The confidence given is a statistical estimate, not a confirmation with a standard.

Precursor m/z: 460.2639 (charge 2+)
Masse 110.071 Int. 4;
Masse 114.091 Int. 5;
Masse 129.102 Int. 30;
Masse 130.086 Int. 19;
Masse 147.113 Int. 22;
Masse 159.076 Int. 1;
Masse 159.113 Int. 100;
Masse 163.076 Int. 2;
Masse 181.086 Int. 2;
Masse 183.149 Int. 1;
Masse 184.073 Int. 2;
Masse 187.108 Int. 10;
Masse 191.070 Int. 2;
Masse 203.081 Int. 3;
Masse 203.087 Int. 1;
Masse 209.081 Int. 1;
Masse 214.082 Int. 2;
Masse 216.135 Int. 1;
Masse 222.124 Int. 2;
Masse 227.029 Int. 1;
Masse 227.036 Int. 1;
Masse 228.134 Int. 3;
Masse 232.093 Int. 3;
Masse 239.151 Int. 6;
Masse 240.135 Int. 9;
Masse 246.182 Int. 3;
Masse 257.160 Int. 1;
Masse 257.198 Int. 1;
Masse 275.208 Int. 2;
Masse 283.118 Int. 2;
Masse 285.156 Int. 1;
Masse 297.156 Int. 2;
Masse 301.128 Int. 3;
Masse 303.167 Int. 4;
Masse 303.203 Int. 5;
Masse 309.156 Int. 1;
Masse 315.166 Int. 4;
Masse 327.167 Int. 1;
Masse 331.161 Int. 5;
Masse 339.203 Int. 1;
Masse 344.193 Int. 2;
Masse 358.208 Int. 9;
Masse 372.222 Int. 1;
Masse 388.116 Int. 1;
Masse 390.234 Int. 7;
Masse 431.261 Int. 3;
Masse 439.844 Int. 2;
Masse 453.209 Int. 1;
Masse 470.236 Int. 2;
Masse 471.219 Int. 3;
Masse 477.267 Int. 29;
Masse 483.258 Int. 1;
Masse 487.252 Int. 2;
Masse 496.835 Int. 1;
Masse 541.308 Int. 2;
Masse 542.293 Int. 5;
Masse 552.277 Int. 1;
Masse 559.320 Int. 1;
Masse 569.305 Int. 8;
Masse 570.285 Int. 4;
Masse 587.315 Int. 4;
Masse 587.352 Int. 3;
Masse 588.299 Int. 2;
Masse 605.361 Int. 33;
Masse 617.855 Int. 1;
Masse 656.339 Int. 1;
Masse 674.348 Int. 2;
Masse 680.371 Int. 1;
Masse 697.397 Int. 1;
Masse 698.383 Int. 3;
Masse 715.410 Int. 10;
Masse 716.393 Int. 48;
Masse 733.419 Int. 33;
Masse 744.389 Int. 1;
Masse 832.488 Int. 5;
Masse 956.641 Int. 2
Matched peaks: 147.113 [y1 +K] | 246.182 [y2 +V] | 303.203 [y3 +G] | 390.234 [y4 +S] | 477.267 [y5 +S] | 605.361 [y6 +K] | 733.419 [y7 +Q] | 832.488 [y8 +V] | 187.108 [b2 +SV] | 315.166 [b3 +Q] | 674.348 [b7] | 129.102 [y1-18] | 130.086 [y1-17] | 372.222 [y4-18] | 587.352 [y6-18] | 715.410 [y7-18] | 716.393 [y7-17] | 358.208 [y7-18(2+)] | 297.156 [b3-18] | 656.339 [b7-18] | 159.113 [a2] | 214.082 [int. SSG-18] | 216.135 [int. KS] | 228.134 [int. VQ] | 232.093 [int. SSG] | 257.160 [int. QK] | 285.156 [int. KSS-18] | 303.167 [int. KSS] | 331.161 [int. SSGV] | 344.193 [int. QKS]
Plausible peptides:
- SVQKSSGVK	99%
Calculated mass: 918.5134 Da; Explained intensity: 78%; From protein: Caldesmon (CALD1, Q05682); Protein positions: 656-664; Stretches of unproven order: none

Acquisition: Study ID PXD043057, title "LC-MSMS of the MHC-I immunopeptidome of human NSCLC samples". Source organism: Homo sapiens. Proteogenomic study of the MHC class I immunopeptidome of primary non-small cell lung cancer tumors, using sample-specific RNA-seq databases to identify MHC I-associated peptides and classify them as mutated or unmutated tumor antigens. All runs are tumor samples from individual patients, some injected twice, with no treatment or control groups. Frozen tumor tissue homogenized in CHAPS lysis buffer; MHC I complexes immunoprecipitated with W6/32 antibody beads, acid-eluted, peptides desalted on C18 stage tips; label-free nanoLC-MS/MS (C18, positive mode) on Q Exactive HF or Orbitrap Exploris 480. Recorded for this sample: material: lung tumor tissue; clinical group: non-small cell lung carcinoma; extract: MHC class I immunoprecipitation (W6/32), eluted peptides. Enzyme field: none; sample not digested.